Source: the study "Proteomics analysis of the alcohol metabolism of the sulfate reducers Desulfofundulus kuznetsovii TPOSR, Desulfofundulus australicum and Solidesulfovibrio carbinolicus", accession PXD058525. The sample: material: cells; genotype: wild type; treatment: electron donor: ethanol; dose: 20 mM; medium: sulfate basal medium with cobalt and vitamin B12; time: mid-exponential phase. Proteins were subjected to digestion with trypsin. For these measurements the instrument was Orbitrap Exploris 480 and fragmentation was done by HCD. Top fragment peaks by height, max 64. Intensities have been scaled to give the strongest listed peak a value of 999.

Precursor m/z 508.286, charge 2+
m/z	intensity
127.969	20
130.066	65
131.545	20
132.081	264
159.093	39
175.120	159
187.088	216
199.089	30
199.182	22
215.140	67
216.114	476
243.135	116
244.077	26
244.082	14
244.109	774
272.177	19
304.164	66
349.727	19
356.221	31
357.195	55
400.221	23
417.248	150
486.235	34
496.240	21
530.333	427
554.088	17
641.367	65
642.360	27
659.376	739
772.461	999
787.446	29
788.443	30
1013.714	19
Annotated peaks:
mz,ion
772.461,y(6)
244.109,b(2)
659.376,y(5)
216.114,a(2)
530.333,y(4)
175.120,y(1)
417.248,y(3)
243.135,int LE
215.140,int LE-CO
304.164,y(2)
641.367,y(5)-H2O
357.195,b(3)
159.093,W immonium
486.235,b(4)
356.221,int LEI
400.221,y(3)-NH3
Sequences that fit: {"GWLEIIER": "very high"}
Elemental formula: C47H74N12O13; Cleavages seen: 6 of 7; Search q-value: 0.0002; Protein match: Radical SAM protein (C3Y92_18790, A0A4V0YRB0); Residues: 127-134; Measured neutral mass: 1014.557 Da